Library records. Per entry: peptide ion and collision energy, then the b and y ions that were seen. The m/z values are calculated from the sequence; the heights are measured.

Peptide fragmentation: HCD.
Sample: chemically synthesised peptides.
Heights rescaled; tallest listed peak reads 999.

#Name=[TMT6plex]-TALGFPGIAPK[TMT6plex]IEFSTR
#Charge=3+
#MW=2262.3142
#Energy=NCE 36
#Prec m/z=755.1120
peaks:
175.12(312) y1 / 331.22(312) b1 / 402.26(437) b2 / 510.27(312) y4 / 515.34(375) b3 / 572.36(687) b4 / 603.86(874) y8^2 / 639.37(437) y9^2 / 695.92(62) y10^2 / 719.43(999) b5
752.39(62) y6 / 756.47(125) b11^2 / 772.95(812) y12^2 / 846.49(125) y13^2 / 873.50(562) b7 / 875.00(187) y14^2 / 877.53(125) b13^2 / 931.54(125) y15^2 / 967.06(125) y16^2 / 986.59(187) b8
1045.11(125) b16^2 / 1057.62(187) b9 / 1206.70(437) y8 / 1277.74(187) y9 / 1544.90(250) y12

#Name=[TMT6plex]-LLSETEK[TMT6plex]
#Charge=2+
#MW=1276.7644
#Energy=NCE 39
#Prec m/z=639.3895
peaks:
343.25(999) b1 / 376.28(460) y1 / 456.34(340) b2 / 505.32(120) y2 / 543.37(130) b3 / 606.37(210) y3 / 672.41(140) b4 / 735.41(80) y4 / 773.46(60) b5 / 822.44(230) y5
902.50(70) b6 / 935.52(230) y6

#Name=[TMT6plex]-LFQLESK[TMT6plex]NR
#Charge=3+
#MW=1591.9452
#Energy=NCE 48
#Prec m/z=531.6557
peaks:
175.12(539) y1 / 289.16(110) y2 / 323.71(20) y3^2 / 343.25(999) b1 / 367.23(150) y4^2 / 431.75(10) y5^2 / 488.29(30) y6^2 / 490.32(689) b2 / 552.32(30) y7^2 / 618.38(470) b3
625.86(60) y8^2 / 731.47(100) b4 / 733.45(60) y4 / 860.51(60) b5 / 862.49(50) y5 / 947.54(30) b6 / 975.58(70) y6 / 1103.64(20) y7 / 1250.71(20) y8

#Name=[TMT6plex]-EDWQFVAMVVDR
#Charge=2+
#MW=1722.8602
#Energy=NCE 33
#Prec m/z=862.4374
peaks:
175.12(959) y1 / 290.15(100) y2 / 359.21(360) b1 / 474.24(999) b2 / 488.28(130) y4 / 788.38(320) b4 / 935.45(330) b5 / 1034.51(270) b6 / 1105.55(280) b7 / 1236.59(110) b8
1250.64(460) y10 / 1365.66(110) y11 / 1549.76(160) b11

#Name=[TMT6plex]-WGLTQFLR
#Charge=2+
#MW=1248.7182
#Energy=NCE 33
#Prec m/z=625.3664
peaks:
175.12(999) y1 / 288.20(70) y2 / 416.25(420) b1 / 435.27(80) y3 / 473.27(120) b2 / 563.33(30) y4 / 586.36(300) b3 / 664.38(150) y5 / 687.40(210) b4 / 777.46(80) y6
815.46(639) b5 / 834.48(659) y7 / 962.53(460) b6 / 1075.61(280) b7

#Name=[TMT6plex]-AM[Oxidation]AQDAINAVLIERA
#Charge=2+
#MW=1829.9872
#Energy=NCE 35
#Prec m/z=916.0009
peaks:
246.16(460) y2 / 301.21(929) b1 / 375.20(130) y3 / 448.24(170) b2 / 488.28(150) y4 / 519.28(90) b3 / 601.37(240) y5 / 647.34(50) b4 / 700.44(100) y6 / 762.37(230) b5
771.47(160) y7 / 833.40(230) b6 / 871.48(120) b14^2 / 885.52(290) y8 / 946.49(130) b7 / 998.60(280) y9 / 1060.53(60) b8 / 1069.64(999) y10 / 1131.57(120) b9 / 1184.66(300) y11
1230.64(70) b10 / 1312.72(230) y12 / 1383.76(330) y13

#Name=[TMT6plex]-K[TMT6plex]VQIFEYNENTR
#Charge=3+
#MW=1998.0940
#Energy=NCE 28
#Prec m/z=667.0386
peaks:
175.12(220) y1 / 276.17(40) y2 / 294.22(170) b1^2 / 343.75(290) b2^2 / 390.21(270) y3 / 398.68(10) y6^2 / 407.78(999) b3^2 / 464.32(689) b4^2 / 519.25(40) y4 / 536.74(20) y8^2
537.86(410) b5^2 / 587.43(30) b1 / 602.38(679) b6^2 / 633.30(100) y5 / 683.91(210) b7^2 / 686.50(30) b2 / 740.93(180) b8^2 / 796.36(220) y6 / 805.45(240) b9^2 / 814.56(30) b3
862.47(110) b10^2 / 913.00(90) b11^2 / 925.40(140) y7 / 927.64(20) b4 / 1072.47(230) y8 / 1185.55(90) y9 / 1313.61(50) y10 / 1412.68(20) y11

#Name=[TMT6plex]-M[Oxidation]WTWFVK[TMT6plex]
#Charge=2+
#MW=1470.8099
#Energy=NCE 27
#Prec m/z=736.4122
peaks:
376.28(999) y1 / 377.21(719) b1 / 475.34(470) y2 / 563.28(280) b2 / 622.41(509) y3 / 664.33(290) b3 / 808.49(470) y4 / 850.41(120) b4 / 909.54(410) y5 / 997.48(100) b5
1095.62(310) y6

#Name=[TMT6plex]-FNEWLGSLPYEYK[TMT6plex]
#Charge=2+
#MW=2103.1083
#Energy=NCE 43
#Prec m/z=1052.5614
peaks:
376.28(410) y1 / 377.24(370) b1 / 491.28(460) b2 / 539.34(430) y2 / 593.32(100) y8^2 / 620.32(999) b3 / 668.38(160) y3 / 806.40(490) b4 / 807.42(110) y11^2 / 831.45(70) y4
919.49(220) b5 / 928.50(509) y5 / 976.51(220) b6 / 1041.58(40) y6 / 1063.54(200) b7 / 1128.61(40) y7 / 1176.63(50) b8 / 1185.64(90) y8

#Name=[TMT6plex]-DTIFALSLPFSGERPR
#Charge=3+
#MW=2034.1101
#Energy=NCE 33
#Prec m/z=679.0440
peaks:
214.64(285) y3^2 / 272.17(285) y2 / 345.20(143) b1 / 473.25(999) y8^2 / 559.33(428) b3 / 706.40(571) b4 / 777.43(714) b5 / 890.52(143) b6 / 945.49(571) y8 / 977.55(285) b7

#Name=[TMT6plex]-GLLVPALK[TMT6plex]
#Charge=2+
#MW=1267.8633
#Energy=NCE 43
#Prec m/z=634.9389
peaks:
287.19(240) b1 / 329.23(20) y4^2 / 376.28(330) y1 / 400.28(689) b2 / 489.36(190) y2 / 513.36(999) b3 / 560.40(90) y3 / 612.43(400) b4 / 657.45(979) y4 / 756.52(80) y5
780.52(30) b6 / 869.60(20) y6

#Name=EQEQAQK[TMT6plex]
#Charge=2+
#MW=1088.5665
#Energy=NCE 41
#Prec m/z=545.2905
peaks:
258.11(257) b2 / 376.28(985) y1 / 504.33(928) y2 / 575.37(999) y3 / 703.43(214) y4 / 832.47(257) y5